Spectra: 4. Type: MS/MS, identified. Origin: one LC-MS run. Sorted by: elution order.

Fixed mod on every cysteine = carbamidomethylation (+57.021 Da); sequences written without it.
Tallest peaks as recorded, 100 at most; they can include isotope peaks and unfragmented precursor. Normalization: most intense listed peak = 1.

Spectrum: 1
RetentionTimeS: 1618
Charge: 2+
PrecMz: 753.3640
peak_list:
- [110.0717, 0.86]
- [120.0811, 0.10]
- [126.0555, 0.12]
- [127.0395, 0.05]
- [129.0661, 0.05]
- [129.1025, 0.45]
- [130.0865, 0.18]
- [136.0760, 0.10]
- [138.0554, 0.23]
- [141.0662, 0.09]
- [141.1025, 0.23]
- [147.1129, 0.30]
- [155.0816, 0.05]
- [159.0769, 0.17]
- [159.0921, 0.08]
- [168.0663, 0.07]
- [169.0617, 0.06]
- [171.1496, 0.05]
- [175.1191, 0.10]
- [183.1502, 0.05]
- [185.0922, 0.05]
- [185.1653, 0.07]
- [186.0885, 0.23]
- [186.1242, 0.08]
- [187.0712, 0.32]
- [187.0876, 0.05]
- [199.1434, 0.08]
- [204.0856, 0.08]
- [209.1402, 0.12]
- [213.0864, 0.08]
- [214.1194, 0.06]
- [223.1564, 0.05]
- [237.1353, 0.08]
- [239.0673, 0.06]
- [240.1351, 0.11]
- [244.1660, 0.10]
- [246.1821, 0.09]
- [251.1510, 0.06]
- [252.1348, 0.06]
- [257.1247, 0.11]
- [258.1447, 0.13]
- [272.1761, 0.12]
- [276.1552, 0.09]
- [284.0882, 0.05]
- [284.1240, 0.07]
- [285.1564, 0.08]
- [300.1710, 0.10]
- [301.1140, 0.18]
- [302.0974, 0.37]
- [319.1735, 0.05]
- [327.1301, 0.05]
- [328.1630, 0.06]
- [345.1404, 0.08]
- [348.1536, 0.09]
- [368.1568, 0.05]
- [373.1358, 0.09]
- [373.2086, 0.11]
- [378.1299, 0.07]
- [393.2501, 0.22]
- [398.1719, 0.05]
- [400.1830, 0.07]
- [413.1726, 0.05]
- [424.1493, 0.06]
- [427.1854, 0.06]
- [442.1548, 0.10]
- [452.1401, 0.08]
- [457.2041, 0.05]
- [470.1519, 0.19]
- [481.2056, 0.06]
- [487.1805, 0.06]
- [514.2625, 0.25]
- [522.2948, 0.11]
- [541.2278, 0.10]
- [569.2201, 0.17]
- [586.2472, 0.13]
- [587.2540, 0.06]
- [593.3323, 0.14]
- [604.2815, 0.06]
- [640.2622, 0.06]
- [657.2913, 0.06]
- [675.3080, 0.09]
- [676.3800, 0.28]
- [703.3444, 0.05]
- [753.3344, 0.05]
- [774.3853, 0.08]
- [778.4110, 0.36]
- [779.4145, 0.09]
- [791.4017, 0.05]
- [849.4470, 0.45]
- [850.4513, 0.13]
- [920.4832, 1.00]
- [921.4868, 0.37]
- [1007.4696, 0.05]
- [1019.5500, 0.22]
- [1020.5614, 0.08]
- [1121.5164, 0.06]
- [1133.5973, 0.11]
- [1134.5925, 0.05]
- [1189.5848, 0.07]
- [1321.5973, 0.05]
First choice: GQ[Deamidated]DANVAAGQAEFVK (strong)
Fragment matches:
y1 147.11
y2 246.18
y3 393.25
y4 522.29
y5 593.33
y7 778.41
y8 849.45
y9 920.48
y10 1019.55
y11 1133.60
b2 187.07
b3 302.10
b4 373.14
b5 487.18
b6 586.25
b7 657.29
y1-H2O 129.10
y1-NH3 130.09
b2-H2O 169.06
b3-H2O 284.09
b5-NH3 470.15
b6-NH3 569.22
b7-NH3 640.26
a2 159.08
a4 345.14
internal-AG 129.07
internal-AN 186.09
internal-NV-CO 186.12
internal-NV 214.12
internal-AGQ 257.12
internal-ANV 285.16
internal-DAN 301.11
internal-AAGQ 328.16
internal-AEF 348.15
internal-DANV 400.18
immonium F 120.08
b6 isotope 587.25
y7 isotope 779.41
y8 isotope 850.45
y9 isotope 921.49
y10 isotope 1020.56
y11 isotope 1134.59

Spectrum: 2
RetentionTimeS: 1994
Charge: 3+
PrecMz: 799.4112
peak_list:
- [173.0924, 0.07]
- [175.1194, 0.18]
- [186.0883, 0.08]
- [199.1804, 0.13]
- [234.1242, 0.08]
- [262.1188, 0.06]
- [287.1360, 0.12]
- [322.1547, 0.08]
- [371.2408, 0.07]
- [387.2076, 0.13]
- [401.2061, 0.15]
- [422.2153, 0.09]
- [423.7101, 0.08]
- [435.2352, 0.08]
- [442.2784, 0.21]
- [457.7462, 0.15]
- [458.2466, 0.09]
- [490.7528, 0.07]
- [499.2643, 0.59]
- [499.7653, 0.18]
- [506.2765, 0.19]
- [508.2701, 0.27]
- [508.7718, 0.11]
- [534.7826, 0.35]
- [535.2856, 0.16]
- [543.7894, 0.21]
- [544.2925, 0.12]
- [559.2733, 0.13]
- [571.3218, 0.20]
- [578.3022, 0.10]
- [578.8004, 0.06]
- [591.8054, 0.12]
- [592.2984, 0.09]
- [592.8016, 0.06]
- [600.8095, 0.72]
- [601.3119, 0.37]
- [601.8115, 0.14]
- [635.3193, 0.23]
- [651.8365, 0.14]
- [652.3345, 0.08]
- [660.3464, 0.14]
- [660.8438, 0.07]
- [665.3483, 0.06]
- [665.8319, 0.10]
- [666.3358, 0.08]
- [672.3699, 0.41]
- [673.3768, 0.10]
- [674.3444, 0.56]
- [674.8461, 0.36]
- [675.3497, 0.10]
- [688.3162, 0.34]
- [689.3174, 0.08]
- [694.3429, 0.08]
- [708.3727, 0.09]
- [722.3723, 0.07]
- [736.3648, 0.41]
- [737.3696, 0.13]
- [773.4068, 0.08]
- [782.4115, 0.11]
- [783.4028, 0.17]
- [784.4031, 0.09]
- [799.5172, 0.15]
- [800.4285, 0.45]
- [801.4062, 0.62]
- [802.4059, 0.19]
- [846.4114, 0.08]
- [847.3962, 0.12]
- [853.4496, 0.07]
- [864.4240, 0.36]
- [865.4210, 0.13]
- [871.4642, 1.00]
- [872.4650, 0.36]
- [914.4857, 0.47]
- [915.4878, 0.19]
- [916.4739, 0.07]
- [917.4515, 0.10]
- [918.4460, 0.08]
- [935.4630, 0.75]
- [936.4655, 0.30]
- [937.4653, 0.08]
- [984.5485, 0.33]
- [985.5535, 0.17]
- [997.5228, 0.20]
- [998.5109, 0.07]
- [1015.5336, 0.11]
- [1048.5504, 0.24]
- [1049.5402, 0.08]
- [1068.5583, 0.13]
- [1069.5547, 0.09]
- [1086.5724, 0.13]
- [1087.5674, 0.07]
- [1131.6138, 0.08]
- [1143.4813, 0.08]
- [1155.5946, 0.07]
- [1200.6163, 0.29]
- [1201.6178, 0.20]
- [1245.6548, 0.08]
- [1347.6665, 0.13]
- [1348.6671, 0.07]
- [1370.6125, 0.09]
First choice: NGLHHEILTANFLAQTEALM[Oxidation]R picked at isotope +1 (very strong)
Fragment matches:
y1 175.12
y2 322.15
y3 435.24
y4 506.28
y5 635.32
y6 736.36
y7 864.42
y8 935.46
y9 1048.55
b4 422.22
b5 559.27
b6 688.32
b7 801.41
b7^2 401.21
b8 914.49
b8^2 457.75
b9 1015.53
b9^2 508.27
b10 1086.57
b10^2 543.79
b11 1200.62
b11^2 600.81
b12^2 674.34
y3-CH4SO 371.24
y4-CH4SO 442.28
y5-CH4SO 571.32
y6-CH4SO 672.37
y7-CH4SO 800.43
y7-H2O 846.41
y7-NH3 847.40
y7-H2O^2 423.71
y8-CH4SO 871.46
y8-H2O 917.45
y9-CH4SO 984.55
y10-CH4SO 1131.61
y11-CH4SO 1245.65
b9-H2O 997.52
b9-NH3 998.51
b9-H2O^2 499.26
b10-H2O 1068.56
b10-H2O^2 534.78
b11-H2O^2 591.81
b11-NH3^2 592.30
b12-NH3^2 665.83
b13-NH3^2 722.37
a7 773.41
internal-TA 173.09
internal-AN 186.09
internal-NF-CO 234.12
internal-NF 262.12
internal-TAN 287.14
b8^2 isotope 458.25
b9-H2O^2 isotope 499.77
b9^2 isotope 508.77
b10-H2O^2 isotope 535.29
b10^2 isotope 544.29
b11-NH3^2 isotope 592.80
b11^2 isotope 601.31
b11^2 2nd isotope 601.81
b12-NH3^2 isotope 666.34
y6-CH4SO isotope 673.38
b12^2 isotope 674.85
b12^2 2nd isotope 675.35
b6 isotope 689.32
y6 isotope 737.37
b7 isotope 802.41
y7 isotope 865.42
y8-CH4SO isotope 872.47
b8 isotope 915.49
y8 isotope 936.47
y8 2nd isotope 937.47
y9-CH4SO isotope 985.55
b10-H2O isotope 1069.55
b10 isotope 1087.57
b11 isotope 1201.62

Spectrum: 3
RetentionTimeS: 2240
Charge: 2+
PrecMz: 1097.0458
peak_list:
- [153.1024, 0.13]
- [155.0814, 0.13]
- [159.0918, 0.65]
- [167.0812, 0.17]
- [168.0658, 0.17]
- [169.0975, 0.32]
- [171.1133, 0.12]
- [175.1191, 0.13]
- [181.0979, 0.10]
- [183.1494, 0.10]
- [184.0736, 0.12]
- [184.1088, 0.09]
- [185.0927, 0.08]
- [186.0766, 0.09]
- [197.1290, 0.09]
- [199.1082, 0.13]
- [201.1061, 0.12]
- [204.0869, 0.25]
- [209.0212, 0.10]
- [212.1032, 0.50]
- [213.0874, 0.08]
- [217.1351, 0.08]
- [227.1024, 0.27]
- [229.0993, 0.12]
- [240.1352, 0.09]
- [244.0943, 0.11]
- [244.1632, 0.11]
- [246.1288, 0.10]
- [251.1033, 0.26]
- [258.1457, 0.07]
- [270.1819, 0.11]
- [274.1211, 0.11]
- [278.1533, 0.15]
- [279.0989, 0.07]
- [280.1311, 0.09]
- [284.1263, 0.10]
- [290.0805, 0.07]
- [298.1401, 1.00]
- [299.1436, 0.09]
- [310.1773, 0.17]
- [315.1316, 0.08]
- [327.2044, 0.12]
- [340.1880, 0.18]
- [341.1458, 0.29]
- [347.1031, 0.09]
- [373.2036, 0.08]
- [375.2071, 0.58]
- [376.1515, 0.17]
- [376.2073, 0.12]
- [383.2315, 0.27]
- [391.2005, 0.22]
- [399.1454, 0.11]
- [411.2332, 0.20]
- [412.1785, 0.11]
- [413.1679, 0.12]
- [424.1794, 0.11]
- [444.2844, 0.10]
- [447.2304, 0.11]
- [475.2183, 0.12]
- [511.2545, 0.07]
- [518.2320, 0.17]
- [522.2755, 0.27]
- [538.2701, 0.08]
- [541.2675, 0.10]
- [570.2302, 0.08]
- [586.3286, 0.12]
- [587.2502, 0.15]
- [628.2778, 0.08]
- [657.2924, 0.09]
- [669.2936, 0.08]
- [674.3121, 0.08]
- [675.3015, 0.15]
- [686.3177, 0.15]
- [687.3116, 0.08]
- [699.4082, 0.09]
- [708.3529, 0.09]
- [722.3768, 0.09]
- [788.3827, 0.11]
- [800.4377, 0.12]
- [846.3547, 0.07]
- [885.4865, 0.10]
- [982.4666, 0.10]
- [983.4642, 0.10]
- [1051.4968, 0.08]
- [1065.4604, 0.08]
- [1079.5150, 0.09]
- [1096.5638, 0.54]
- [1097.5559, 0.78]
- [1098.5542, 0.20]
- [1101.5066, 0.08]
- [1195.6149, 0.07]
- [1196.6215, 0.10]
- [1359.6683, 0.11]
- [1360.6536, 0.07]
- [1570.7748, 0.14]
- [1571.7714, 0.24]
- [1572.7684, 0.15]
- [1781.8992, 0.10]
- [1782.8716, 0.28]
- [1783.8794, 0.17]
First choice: APEIPNPDYVPDAN[Deamidated]LYIYK (strong)
Fragment matches:
y2 310.18
y4 586.33
y5 699.41
y10 1196.62
y13 1571.77
y15 1782.87
b2 169.10
b3 298.14
y8-NH3 983.46
b3-H2O 280.13
b10-NH3 1079.52
internal-PDA 284.13
internal-PEI 340.19
internal-PDY 376.15
internal-PDYV 475.22
internal-PNPDY 587.25
internal-PDAN[Deamidated]LY 675.30
internal-PNPDYV 686.32
b3 isotope 299.14
y13 isotope 1572.77
y15 isotope 1783.88

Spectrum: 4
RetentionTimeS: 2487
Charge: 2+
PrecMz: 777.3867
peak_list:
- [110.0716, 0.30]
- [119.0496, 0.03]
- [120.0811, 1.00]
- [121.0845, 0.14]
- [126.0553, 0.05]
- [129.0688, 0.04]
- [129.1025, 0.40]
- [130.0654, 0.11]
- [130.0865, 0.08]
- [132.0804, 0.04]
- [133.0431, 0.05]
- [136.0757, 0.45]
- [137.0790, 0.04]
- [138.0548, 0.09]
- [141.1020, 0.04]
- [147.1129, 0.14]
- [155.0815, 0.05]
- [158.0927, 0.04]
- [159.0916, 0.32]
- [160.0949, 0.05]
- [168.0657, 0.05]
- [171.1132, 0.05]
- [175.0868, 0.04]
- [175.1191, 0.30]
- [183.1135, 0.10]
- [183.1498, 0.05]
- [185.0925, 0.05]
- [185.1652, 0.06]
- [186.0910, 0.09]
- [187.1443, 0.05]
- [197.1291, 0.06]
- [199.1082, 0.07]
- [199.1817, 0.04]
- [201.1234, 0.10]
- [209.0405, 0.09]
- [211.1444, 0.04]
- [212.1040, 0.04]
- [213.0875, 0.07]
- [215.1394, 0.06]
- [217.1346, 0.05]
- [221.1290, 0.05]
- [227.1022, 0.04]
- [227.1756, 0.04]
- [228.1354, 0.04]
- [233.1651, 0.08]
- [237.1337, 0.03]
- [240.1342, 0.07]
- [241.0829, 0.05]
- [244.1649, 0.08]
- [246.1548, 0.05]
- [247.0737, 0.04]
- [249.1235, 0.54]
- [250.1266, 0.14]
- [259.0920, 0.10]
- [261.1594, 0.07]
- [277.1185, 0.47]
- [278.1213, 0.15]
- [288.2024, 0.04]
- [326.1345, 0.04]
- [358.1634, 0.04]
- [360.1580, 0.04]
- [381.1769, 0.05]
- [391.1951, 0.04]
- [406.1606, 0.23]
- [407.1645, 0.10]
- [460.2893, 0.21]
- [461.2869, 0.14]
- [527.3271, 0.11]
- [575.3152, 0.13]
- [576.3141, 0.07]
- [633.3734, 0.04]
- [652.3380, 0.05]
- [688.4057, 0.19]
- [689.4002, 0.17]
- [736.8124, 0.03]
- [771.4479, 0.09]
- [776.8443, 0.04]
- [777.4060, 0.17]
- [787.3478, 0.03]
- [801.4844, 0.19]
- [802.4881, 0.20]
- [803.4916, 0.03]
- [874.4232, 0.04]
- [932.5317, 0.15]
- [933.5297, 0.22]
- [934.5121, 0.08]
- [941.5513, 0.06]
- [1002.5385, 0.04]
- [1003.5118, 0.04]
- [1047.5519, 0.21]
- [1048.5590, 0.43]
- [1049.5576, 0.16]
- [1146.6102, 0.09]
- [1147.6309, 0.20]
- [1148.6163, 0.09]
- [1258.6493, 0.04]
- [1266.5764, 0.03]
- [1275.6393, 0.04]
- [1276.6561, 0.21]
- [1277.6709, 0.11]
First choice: FEEVDMLIDTIAR picked at isotope +2 (very strong)
Fragment matches:
y1 175.12
y2 246.15
y4 460.29
y5 575.32
y6 688.41
y7 801.48
y8 932.53
y9 1047.55
y10 1146.61
b2 277.12
b3 406.16
y1-NH3 158.09
y11-NH3 1258.65
a2 249.12
internal-EEV 358.16
internal-DML 360.16
immonium F 120.08
immonium F isotope 121.08
a2 isotope 250.13
b2 isotope 278.12
b3 isotope 407.16
y5 isotope 576.31
y7 isotope 802.49
y7 2nd isotope 803.49
y8 isotope 933.53
y9 isotope 1048.56
y9 2nd isotope 1049.56

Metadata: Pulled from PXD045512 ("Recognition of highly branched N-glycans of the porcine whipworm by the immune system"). The sample analysed here came from Trichuris suis. SDS-PAGE band excised, reduced, alkylated, in-gel trypsin digestion; nano-LC on Acclaim PepMap C18 (25 cm) with acetonitrile/formic acid gradient; Q Exactive HF Orbitrap, positive mode, top-10 HCD data-dependent acquisition. Proteins were subjected to digestion with trypsin.